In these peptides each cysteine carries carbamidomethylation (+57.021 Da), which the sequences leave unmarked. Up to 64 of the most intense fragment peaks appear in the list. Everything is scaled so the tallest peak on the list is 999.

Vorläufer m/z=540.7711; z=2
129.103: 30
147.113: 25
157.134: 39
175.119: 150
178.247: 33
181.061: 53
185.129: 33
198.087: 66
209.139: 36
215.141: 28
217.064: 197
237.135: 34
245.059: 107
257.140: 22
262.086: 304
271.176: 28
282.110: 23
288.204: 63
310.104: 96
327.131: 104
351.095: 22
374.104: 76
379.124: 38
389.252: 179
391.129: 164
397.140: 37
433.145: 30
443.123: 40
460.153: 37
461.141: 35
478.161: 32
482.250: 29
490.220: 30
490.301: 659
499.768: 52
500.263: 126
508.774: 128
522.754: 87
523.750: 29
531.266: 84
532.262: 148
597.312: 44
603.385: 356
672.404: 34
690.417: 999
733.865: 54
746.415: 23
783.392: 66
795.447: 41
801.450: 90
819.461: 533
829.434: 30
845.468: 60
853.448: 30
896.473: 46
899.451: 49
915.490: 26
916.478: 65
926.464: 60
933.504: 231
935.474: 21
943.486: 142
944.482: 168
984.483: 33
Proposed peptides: {"M[+15.9949]NESITTLR": "99%"}
Mods: oxidation on M1
Error: -0.4 ppm
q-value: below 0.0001
Source protein: Intermediate filament protein ifb-2 (ifb-2, Q19286)
Location: 296-304
Species: Caenorhabditis elegans
Observed mass: 1079.528 Da
Interpreted peaks: {"690.417": "y(6)", "490.301": "y(4)", "819.461": "y(7)", "603.385": "y(5)", "262.086": "b(2)", "933.504": "y(8)", "389.252": "y(3)", "391.129": "b(3)", "175.119": "y(1)", "532.262": "prec-NH3^2", "508.774": "prec-CH4SO^2", "245.059": "b(2)-NH3", "327.131": "b(3)-CH4SO", "801.450": "y(7)-H2O", "374.104": "b(3)-NH3", "198.087": "b(2)-CH4SO", "916.478": "y(8)-NH3", "288.204": "y(2)", "460.153": "b(4)-H2O", "672.404": "y(6)-H2O", "478.161": "b(4)", "215.141": "IT internal", "271.176": "y(2)-NH3", "915.490": "y(8)-H2O"}

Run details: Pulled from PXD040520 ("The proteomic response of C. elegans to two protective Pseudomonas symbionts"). In terms of species, the sample is from Caenorhabditis elegans. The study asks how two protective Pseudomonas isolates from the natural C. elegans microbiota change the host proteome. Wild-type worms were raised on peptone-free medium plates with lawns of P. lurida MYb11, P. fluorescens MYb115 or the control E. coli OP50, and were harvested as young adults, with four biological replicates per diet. About 1,500 worms per replicate were lysed with SDS/guanidinium buffer, sonicated with glass beads, reduced, alkylated and digested by SP3. Label-free DDA HCD nanoLC-MS/MS used a 2 h gradient on a 50 cm C18 column with an Orbitrap Fusion Lumos. The sample: material: whole body; genotype: wild type; treatment: Pseudomonas lurida MYb11; time: 12 h post L4 (young adult); medium: peptone-free medium plates. Digestion enzyme: trypsin. Setup: Orbitrap Fusion Lumos, HCD.